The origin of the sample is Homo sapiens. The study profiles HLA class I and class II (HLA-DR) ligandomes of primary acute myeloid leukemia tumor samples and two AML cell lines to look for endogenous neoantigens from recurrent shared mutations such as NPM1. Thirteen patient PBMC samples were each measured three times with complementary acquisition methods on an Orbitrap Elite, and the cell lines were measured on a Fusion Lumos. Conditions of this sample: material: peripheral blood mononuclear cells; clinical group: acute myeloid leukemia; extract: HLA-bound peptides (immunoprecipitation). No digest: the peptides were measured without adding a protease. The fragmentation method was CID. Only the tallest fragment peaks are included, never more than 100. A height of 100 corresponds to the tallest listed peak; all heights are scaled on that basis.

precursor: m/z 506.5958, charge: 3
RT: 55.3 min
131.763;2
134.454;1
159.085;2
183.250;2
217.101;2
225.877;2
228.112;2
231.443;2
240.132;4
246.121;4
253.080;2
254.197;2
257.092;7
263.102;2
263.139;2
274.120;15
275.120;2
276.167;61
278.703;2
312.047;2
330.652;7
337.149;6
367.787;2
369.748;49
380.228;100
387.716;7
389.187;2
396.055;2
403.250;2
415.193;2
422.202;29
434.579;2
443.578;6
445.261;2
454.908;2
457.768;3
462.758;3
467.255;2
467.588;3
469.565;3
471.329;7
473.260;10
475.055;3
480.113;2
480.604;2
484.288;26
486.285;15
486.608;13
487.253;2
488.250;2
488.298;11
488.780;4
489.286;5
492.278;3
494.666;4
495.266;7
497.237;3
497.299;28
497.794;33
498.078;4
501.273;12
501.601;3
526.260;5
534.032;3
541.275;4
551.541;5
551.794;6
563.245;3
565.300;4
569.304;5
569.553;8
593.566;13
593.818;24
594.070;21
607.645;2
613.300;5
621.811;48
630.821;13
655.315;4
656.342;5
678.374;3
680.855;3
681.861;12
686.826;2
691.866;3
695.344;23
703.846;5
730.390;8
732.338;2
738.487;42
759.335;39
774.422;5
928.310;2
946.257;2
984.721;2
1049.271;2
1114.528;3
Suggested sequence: KEMGTPDVRIDTR
Estimated probability: 0.90
Modifications: none
Calculated mass: 1516.7668 Da
Error: -0.8 ppm
Species: Homo sapiens
Measured neutral mass: 1516.766 Da
Peak labels: 380.228 [y6 2+], 276.167 [y2], 621.811 [b11 2+], 759.335 [b7], 484.288 [internal DVRI], 695.344 [y12 2+], 630.821 [y11 2+], 613.300 [b11-NH3 2+], 240.132 [b2-H2O], 565.300 [y10 2+], 686.826 [y12-NH3 2+], 487.253 [y4-NH3], 389.187 [b3]